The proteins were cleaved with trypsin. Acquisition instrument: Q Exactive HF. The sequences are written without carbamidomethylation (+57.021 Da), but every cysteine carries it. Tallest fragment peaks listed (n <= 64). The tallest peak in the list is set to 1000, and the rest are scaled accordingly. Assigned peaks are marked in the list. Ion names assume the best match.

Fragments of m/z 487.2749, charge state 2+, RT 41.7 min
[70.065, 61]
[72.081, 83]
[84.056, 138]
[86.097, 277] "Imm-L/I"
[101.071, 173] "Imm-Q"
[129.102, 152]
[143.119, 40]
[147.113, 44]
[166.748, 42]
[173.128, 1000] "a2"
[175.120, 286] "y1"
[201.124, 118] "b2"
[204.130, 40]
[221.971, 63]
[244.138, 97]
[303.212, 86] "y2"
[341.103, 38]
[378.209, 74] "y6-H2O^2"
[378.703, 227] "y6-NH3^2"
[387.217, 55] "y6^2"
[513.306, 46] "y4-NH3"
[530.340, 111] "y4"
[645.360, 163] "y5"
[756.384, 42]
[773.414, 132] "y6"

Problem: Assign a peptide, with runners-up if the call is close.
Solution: SLQDNLKR [99%]

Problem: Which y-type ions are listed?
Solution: y1, y2, y4, y5 and y6.